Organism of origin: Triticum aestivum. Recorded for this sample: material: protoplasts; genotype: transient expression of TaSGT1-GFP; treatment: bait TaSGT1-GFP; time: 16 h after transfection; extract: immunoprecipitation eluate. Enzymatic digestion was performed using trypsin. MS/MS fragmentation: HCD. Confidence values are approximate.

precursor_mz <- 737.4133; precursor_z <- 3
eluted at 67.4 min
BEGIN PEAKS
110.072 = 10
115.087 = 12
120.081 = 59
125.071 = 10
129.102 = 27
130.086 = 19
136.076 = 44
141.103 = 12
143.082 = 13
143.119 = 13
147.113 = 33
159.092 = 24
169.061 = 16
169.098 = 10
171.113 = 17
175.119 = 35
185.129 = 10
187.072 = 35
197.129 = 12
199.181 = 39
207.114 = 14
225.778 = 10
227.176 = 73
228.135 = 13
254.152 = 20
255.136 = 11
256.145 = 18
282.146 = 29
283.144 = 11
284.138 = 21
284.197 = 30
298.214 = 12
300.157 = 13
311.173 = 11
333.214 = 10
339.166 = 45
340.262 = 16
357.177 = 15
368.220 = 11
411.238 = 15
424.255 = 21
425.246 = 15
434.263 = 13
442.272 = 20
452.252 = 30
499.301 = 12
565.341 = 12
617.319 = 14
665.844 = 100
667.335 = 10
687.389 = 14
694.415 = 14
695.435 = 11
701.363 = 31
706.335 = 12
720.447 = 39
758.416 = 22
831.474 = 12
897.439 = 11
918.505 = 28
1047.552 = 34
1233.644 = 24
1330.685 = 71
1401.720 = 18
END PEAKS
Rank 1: EGLGLLLLAPWESHFLTSVK (confidence 0.99)
Modified residues: none
Precursor error: +1.5 ppm
Intensity explained: 69%
Bond coverage: 13 of 19
Measured neutral mass: 2209.218 Da
Order taken from the database: E1-G2, F15-L16, S18-V19
Fragment annotation: Imm-H (110.072), Imm-F (120.081), y1-H2O (129.102), y1-NH3 (130.086), internal-AP-CO (141.103), internal-GL-CO (143.119), y1 (147.113), Imm-W (159.092), b2-H2O (169.061), internal-AP (169.098), internal-GL (171.113), internal-LA (185.129), b2 (187.072), internal-LL-CO (199.181), internal-LL (227.176), internal-GLG (228.135), internal-PW-CO (256.145), b3-H2O (282.146), internal-PW (284.138), internal-LGL (284.197), internal-LLA (298.214), b3 (300.157), y3 (333.214), b4-H2O (339.166), internal-LLL (340.262), b4 (357.177), y4 (434.263), b5-H2O (452.252), b6-H2O (565.341), y10 2+ (617.319), y11 2+ (665.844), y6 (694.415), y12 2+ (701.363), y7 (831.474), y8 (918.505), y9 (1047.552), y11 (1330.685), y12 (1401.720)